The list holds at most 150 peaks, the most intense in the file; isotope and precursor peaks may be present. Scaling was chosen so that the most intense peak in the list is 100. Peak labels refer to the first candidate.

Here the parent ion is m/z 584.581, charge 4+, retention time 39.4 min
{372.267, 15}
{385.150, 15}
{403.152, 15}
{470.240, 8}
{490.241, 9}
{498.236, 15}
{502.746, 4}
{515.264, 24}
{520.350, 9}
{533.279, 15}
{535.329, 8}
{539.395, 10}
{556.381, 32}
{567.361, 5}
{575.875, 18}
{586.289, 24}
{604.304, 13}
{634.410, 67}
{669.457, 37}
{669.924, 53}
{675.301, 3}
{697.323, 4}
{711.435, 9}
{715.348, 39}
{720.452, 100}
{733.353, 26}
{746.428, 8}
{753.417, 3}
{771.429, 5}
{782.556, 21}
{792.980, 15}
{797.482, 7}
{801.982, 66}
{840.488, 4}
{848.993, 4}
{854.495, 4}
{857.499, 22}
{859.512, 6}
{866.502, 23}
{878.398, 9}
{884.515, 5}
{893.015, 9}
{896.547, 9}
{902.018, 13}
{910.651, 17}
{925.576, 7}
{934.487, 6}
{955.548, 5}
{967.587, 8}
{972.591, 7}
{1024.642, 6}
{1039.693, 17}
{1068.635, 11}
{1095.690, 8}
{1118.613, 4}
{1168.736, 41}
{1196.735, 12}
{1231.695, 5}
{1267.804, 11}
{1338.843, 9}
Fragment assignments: 372.27 y3, 515.26 b5-H2O, 520.35 y9++, 533.28 b5, 556.38 y5, 575.88 y10-H2O++, 604.30 b6, 634.41 y11++, 669.92 y12++, 711.44 y13-H2O++, 715.35 b7-H2O, 720.45 y13++, 733.35 b7, 782.56 y7, 792.98 y14-H2O++, 801.98 y14++, 857.50 y15-H2O++, 866.50 y15++, 878.40 b8-H2O, 893.02 y16-H2O++, 902.02 y16++, 910.65 y8, 1039.69 y9, 1168.74 y10, 1267.80 y11, 1338.84 y12
Ranked matches:
  QFGSLAEYTAVEEKLLALKPK (confidence 0.99)
Modifications: none
Elemental formula: C108H175N25O32
Matched intensity: 70%
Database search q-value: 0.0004
Neutral mass: 2334.295 Da
Order not fixed by the main ion series: Q1-L5, A17-L18, K19-K21

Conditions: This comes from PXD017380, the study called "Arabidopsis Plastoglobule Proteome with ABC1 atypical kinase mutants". Sample: Arabidopsis thaliana. Sample details: strain: Col-0; time: 2.5 weeks growth; medium: soil, 16 hour photoperiod. The protease used was trypsin. Mass spectrometer: Q Exactive.